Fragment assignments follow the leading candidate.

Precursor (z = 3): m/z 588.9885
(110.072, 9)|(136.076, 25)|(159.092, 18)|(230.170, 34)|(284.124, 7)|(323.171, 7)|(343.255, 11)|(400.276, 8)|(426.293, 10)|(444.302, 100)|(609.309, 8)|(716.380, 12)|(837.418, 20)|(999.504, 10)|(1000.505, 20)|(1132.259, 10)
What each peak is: {"159.092": "W immonium", "230.170": "cleaved tag", "284.124": "int. PAD", "323.171": "y5²⁺", "343.255": "b1", "426.293": "b2-H2O", "444.302": "b2", "716.380": "y6", "999.504": "y9"}
Ranking:
1) [TMT6plex]-LTPPQPADAWQGVR | 0.90
PTMs: a TMT 6/10/11-plex tag on the N-terminus
Chemical formula: C77[13C]4H126N21[15N]O22
Calculated mass: 1763.9522 Da
Error: -4.8 ppm
Matched intensity: 68%
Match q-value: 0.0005
Protein: Uncharacterized protein ces2b (ces2b, A0A8M9PZ17)
Organism: Danio rerio
Measured neutral mass: 1763.944 Da
Order not shown by the fragments: P3-Q5, P6-D8, W10-R14

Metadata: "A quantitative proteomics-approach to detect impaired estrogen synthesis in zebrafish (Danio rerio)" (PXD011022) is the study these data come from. Taxon: Danio rerio. Sample details: material: liver; time: 21 days exposure. Protein cleavage by trypsin. The peptides were measured on Q Exactive.